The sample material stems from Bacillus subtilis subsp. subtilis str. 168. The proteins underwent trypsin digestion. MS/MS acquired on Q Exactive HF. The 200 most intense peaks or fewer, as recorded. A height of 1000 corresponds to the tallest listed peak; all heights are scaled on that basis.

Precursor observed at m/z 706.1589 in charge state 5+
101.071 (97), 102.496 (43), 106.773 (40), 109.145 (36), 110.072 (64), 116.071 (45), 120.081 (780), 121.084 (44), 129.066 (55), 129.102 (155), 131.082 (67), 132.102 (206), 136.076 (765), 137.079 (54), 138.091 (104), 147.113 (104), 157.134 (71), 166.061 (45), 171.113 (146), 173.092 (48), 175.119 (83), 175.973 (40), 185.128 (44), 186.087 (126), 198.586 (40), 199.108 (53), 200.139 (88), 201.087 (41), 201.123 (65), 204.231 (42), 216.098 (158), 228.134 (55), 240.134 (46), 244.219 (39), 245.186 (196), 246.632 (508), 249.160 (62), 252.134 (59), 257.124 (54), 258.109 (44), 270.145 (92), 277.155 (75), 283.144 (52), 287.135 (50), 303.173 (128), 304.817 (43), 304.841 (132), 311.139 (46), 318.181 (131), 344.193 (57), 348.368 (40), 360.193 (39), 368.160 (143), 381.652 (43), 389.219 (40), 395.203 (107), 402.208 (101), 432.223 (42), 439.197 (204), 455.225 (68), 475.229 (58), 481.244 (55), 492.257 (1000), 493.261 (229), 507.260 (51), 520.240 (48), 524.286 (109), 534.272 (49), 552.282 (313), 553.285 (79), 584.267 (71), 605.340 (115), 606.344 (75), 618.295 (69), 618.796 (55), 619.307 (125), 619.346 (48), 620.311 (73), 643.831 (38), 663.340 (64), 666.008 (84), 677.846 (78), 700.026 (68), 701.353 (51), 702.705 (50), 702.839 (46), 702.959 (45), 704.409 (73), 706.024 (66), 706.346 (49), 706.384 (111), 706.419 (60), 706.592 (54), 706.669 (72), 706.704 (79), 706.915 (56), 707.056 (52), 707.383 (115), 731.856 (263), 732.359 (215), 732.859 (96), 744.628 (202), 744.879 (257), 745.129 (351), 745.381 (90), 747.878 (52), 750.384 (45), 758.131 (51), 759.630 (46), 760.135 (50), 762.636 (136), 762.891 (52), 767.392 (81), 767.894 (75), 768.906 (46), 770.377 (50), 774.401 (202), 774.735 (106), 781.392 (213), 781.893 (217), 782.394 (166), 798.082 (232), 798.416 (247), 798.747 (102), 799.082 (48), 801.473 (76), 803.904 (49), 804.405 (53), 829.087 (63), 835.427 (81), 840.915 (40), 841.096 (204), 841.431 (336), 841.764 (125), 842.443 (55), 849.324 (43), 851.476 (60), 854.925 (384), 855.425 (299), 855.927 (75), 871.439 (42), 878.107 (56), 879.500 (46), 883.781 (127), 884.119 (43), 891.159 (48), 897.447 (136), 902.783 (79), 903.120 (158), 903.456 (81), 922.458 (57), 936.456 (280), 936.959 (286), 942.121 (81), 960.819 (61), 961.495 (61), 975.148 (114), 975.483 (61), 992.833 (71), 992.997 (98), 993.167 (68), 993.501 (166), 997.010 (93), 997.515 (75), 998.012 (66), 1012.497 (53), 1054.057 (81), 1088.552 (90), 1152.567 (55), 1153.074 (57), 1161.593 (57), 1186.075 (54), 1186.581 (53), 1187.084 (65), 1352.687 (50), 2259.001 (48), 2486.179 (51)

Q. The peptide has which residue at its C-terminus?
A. That is arginine (R).

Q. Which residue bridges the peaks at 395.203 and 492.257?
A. The spacing of 97.054 matches proline (P), whose residue mass is 97.053.

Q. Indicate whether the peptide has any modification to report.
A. No, there is none to report.

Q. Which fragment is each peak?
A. 175.12 [y1 +R], 395.20 [y3 +GY], 492.26 [y4 +P], 246.63 [y4(2+)], 605.34 [y5 +L], 303.17 [y5(2+)], 704.41 [y6 +V], 851.48 [y7 +F], 1352.69 [y11], 961.50 [y16(2+)], 997.01 [y17(2+) +A], 702.71 [y18(3+) +I], 774.40 [y20(3+) +SQ], 798.08 [y21(3+) +A], 841.10 [y22(3+) +E], 883.78 [y23(3+) +Q], 902.78 [y24(3+) +G], 171.11 [b2 +LG], 318.18 [b3 +F], 481.24 [b4 +Y], 552.28 [b5 +A], 750.38 [b7 +PT], 922.46 [b18(2+)], 1152.57 [b22(2+)], 475.23 [y4-NH3], 344.19 [y6-NH3(2+)], 534.27 [b5-H2O], 524.29 [a5], 129.07 [internal AG], 157.13 [internal IA-CO], 173.09 [internal TA], 185.13 [internal IA], 186.09 [internal GQ], 199.11 [internal PT], 201.09 [internal EA], 216.10 [internal SQ], 252.13 [internal APT-H2O], 257.12 [internal AGQ], 258.11 [internal QE], 270.15 [internal APT], 283.14 [internal FY-CO], 287.14 [internal ASQ], 311.14 [internal FY], 368.16 [internal GFY], 439.20 [internal GFYA], 455.23 [internal PTAGQ], 520.24 [internal KEDF], 584.27 [internal PTAGQE], 101.07 [Q immonium], 110.07 [H immonium], 120.08 [F immonium], 136.08 [Y immonium], 121.08 [F immonium iso1], 137.08 [Y immonium iso1], 493.26 [y4 iso1], 553.29 [b5 iso1], 606.34 [y5 iso1], 774.74 [y20(3+) iso1], 798.42 [y21(3+) iso1], 798.75 [y21(3+) iso2], 799.08 [y21(3+) iso3], 841.43 [y22(3+) iso1], 841.76 [y22(3+) iso2], 884.12 [y23(3+) iso1], 903.12 [y24(3+) iso1], 903.46 [y24(3+) iso2], 997.52 [y17(2+) iso1], 998.01 [y17(2+) iso2], 1153.07 [b22(2+) iso1]

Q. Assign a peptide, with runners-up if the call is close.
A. {"LGFYAPTAGQEASQIATHFALEKEDFVLPGYR": "99%"}

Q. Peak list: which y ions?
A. y1, y3, y4, y5, y6, y7, y11, y16, y17, y18, y20, y21, y22, y23 and y24.

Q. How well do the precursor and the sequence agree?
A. Computed m/z 706.1587, giving +0.4 ppm error.

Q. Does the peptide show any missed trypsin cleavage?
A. Yes, 1; the enzyme did not cut after K23.